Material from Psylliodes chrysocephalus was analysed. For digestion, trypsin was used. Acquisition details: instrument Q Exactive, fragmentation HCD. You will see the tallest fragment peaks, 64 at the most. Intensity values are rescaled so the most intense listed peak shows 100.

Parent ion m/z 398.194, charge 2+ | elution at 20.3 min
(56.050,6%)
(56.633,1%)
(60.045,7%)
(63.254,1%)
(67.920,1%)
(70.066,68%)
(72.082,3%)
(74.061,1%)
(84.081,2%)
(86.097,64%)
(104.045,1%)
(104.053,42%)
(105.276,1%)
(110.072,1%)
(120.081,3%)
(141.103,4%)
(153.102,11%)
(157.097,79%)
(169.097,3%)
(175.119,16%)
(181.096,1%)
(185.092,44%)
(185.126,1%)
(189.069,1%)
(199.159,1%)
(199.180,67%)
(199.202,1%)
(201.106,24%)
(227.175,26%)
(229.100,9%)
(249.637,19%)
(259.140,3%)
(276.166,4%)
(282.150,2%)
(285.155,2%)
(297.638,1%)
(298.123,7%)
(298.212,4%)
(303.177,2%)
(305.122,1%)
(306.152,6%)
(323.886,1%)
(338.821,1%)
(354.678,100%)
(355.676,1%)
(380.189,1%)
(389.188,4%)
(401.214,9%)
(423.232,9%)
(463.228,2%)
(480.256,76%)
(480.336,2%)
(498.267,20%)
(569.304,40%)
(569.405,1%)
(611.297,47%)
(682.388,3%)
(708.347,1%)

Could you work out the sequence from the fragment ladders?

Precursor (2+) at m/z 398.194: neutral mass 794.373 Da.

We read the y series from the C-terminus, starting from water plus a proton (19.018):
y1 175.119: +156.101 = R
y2 276.166: +101.047 = T
y3 423.232: +147.066 = F
y4 480.256: +57.024 = G
y5 611.297: +131.041 = M
y6 708.347: +97.050 = P
From: last y ion; to: whole peptide (MH+); difference: 87.03 = S

The peptide that matches is SPMGFTR, with a calculated mass of 794.375 Da.

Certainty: 99%
Identified fragments: a1 = 60.05, immonium P = 70.07, immonium T = 74.06, immonium M = 104.05, immonium F = 120.08, a2 = 157.10, y1 = 175.12, b2 = 185.09, int MG = 189.07, int PM-28 = 201.11, int PM = 229.10, y2-17 = 259.14, y2 = 276.17, y5-17^2 = 297.64, b3-18 = 298.12, y5^2 = 306.15, y6^2 = 354.68, precursor-18^2 = 389.19, y3 = 423.23, y4-17 = 463.23, y4 = 480.26, y5 = 611.30, y6 = 708.35